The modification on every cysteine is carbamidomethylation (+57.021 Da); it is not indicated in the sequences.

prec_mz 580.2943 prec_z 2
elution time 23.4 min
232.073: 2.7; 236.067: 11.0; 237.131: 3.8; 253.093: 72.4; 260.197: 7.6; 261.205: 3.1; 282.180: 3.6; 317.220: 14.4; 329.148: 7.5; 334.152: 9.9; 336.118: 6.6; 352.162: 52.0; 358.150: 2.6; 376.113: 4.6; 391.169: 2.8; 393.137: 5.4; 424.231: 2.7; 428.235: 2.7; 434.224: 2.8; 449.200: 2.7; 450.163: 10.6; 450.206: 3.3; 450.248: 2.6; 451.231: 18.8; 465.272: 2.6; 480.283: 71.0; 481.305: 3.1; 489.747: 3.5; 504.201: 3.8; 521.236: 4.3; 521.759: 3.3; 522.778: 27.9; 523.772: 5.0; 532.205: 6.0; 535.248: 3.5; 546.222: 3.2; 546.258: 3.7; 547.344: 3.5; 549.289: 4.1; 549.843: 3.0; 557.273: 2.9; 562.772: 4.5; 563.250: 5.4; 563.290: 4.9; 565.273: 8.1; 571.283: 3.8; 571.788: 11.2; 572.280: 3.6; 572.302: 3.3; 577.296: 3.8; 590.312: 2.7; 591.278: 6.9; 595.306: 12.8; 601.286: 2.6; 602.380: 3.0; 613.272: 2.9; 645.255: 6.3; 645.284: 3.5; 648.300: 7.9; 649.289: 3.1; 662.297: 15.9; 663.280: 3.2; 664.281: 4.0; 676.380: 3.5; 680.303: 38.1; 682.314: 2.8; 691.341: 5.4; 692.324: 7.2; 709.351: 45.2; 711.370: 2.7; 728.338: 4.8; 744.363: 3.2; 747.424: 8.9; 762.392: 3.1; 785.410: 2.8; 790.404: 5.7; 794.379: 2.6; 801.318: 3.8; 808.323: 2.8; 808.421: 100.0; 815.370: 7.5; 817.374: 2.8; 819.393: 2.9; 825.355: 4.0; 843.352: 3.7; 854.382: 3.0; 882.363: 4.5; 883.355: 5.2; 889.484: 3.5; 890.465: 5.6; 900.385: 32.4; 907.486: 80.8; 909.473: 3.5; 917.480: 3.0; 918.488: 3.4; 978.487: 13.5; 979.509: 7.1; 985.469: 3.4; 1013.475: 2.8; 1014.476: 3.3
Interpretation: DHVVNDYGLK (99%)
Formula: C51H78N14O17; Mass error: +6.1 ppm; Matched intensity: 69%; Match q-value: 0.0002; Observed mass: 1158.574 Da
Identified fragments:
b2	253.093
y2	260.197
y3	317.220
internal-VND	329.148
b3-H2O	334.152
internal-DYG	336.118
b3	352.162
internal-NDYG	450.163
internal-HVVN	450.248
b4	451.231
y4	480.283
y9^2	522.778
b5	565.273
precursor-H2O^2	571.283
y5-H2O	577.296
y5	595.306
b6-NH3	663.280
b6	680.303
y6-H2O	691.341
y6-NH3	692.324
y6	709.351
y7-H2O	790.404
y7	808.421
b7-H2O	825.355
b8-NH3	883.355
y8-H2O	889.484
y8-NH3	890.465
b8	900.385
y8	907.486
a9	985.469
b9	1013.475
b9 isotope	1014.476

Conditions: The biological material was derived from Adineta vaga. The peptides result from digestion with trypsin. Mass spectrometer: timsTOF Pro.